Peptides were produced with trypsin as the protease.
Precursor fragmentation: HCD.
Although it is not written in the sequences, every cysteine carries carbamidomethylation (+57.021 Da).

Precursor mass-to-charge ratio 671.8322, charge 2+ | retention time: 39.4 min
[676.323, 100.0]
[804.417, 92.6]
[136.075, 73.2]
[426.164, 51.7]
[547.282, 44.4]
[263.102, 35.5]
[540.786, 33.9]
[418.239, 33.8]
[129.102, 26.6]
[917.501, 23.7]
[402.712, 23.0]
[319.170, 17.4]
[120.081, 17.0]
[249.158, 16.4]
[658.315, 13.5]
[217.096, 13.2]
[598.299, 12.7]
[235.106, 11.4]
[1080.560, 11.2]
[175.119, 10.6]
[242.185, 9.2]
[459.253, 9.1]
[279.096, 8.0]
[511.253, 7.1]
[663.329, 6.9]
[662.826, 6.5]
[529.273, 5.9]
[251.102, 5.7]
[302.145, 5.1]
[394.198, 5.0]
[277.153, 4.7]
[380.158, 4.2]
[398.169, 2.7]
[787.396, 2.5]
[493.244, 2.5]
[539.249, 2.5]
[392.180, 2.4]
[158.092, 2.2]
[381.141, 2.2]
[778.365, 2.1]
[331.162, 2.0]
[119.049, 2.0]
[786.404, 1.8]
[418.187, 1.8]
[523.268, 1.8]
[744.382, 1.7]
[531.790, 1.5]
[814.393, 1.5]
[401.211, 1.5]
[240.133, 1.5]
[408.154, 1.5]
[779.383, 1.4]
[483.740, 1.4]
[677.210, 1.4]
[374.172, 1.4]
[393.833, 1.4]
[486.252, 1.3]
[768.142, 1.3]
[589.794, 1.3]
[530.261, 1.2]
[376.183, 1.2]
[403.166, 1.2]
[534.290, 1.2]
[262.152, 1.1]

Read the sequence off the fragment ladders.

The neutral mass of the precursor (m/z 671.8322, 2+) is 1341.650 Da.

y ladder, read from the C-terminal end, beginning with water plus a proton (19.018):
y1 175.119: +156.101 = R
y2 262.152: +87.033 = S
y3 319.170: +57.018 = G
y4 418.239: +99.069 = V
y5 547.282: +129.043 = E
y6 676.323: +129.041 = E
y7 804.417: +128.094 = K
y8 917.501: +113.084 = L/I
y9 1080.560: +163.059 = Y
Delta (MH+ - last y): 262.10 = a gap that fits D + F, or M + M (order open)

We read the b series from the N-terminus, starting from a proton (1.007):
b2 263.102: +262.095 = a gap that fits D + F, or M + M (order open)
b3 426.164: +163.062 = Y
b4 539.249: +113.085 = L/I

The steps fix [gap 262.095]YLKEEVGSR, where a mass stands for residues that they leave open. L = Leu or Ile.

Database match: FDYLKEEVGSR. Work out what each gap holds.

262.095 Da is FD, whose residues add up to 262.095.
Total: 1341.656 Da calculated, 1341.650 Da from the precursor.

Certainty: very strong
Ions assigned:
mz,ion
175.119,y1 +R
262.152,y2 +S
319.170,y3 +G
418.239,y4 +V
547.282,y5 +E
676.323,y6 +E
804.417,y7 +K
402.712,y7²⁺
917.501,y8 +L
459.253,y8²⁺
1080.560,y9 +Y
540.786,y9²⁺
598.299,y10²⁺ +D
263.102,b2 +FD
426.164,b3 +Y
539.249,b4 +L
158.092,y1-NH3
302.145,y3-NH3
401.211,y4-NH3
529.273,y5-H2O
658.315,y6-H2O
786.404,y7-H2O
787.396,y7-NH3
394.198,y7-NH3²⁺
408.154,b3-H2O
235.106,a2
398.169,a3
511.253,a4
662.826,precursor-H2O²⁺
242.185,int LK
249.158,int YL-CO
251.102,int DY-CO
277.153,int YL
279.096,int DY
392.180,int DYL
486.252,int KEEV
534.290,int YLKE
120.081,imm. F
136.075,imm. Y
663.329,precursor-H2O²⁺ isotope